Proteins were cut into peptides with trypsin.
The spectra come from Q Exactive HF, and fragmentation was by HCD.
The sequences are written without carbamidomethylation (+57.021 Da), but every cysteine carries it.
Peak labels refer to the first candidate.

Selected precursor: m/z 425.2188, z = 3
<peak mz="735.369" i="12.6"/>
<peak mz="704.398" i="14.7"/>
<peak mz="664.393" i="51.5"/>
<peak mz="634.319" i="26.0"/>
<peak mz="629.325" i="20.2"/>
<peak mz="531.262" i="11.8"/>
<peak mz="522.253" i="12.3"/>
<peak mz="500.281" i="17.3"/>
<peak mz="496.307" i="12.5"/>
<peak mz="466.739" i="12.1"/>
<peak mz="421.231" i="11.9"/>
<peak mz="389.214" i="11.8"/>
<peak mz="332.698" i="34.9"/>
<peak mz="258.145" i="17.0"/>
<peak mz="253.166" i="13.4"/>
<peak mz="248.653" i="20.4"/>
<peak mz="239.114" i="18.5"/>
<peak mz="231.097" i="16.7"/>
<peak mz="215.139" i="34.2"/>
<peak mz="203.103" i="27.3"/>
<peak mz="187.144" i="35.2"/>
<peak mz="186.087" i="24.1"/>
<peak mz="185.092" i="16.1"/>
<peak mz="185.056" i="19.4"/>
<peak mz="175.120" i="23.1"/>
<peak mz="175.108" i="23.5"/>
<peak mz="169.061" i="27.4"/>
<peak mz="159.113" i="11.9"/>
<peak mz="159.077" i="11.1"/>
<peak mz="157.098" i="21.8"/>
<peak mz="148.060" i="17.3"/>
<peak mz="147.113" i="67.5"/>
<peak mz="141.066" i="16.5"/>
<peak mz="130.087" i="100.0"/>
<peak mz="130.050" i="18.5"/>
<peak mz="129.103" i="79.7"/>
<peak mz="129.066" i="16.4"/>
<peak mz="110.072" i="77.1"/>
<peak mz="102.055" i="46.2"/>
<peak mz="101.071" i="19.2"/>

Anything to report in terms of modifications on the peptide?
Nope.

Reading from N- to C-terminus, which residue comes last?
The residue is lysine (K).

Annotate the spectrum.
147.113: y1, 389.214: y3, 704.398: y6, 421.231: y7++, 203.103: b2, 129.103: y1-H2O, 130.087: y1-NH3, 258.145: y2-NH3, 185.092: b2-H2O, 175.108: a2, 101.071: immonium Q, 102.055: immonium E, 110.072: immonium H

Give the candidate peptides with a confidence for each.
* TTETHTTINQK: 99%

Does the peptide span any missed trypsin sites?
None present.